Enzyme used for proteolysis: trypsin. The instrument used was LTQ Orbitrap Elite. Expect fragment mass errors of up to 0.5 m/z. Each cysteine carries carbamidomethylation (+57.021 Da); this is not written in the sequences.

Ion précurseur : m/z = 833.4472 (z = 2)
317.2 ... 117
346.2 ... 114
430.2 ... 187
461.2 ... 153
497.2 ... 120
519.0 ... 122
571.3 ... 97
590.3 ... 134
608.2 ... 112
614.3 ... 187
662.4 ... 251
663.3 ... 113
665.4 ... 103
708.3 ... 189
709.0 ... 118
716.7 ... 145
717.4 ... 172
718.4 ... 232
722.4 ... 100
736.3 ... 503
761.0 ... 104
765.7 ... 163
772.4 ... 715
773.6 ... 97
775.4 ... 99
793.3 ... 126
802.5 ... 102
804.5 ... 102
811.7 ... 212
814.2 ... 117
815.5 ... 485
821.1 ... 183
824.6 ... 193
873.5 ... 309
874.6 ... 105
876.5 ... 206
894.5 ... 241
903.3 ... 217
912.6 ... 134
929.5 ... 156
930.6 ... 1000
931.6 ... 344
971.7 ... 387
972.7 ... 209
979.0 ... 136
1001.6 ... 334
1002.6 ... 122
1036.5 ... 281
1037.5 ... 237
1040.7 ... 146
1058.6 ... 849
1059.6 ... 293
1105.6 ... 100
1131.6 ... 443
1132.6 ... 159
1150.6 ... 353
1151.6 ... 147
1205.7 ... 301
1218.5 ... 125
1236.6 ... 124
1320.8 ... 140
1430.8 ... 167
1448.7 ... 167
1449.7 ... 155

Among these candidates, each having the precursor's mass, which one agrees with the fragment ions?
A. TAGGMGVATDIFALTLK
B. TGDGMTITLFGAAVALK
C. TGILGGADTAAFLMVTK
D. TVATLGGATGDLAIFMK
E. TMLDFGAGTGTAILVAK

Choice E, TMLDFGAGTGTAILVAK.

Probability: 0.99
Ions assigned: 317.2 [y3], 346.2 [b3], 430.2 [y4], 461.2 [b4], 590.3 [b5-H2O], 608.2 [b5], 614.3 [y6], 665.4 [b6], 708.3 [a7], 717.4 [y15 2+], 718.4 [b7-H2O], 736.3 [b7], 772.4 [y8], 773.6 [y8 13C], 793.3 [b8], 824.6 [precursor-H2O 2+], 873.5 [y9], 874.6 [y9 13C], 894.5 [b9], 912.6 [y10-H2O], 930.6 [y10], 931.6 [y10 13C], 1001.6 [y11], 1002.6 [y11 13C], 1058.6 [y12], 1059.6 [y12 13C], 1105.6 [b12-H2O], 1205.7 [y13], 1236.6 [b13], 1320.8 [y14], 1430.8 [b15-H2O], 1448.7 [b15], 1449.7 [b15 13C]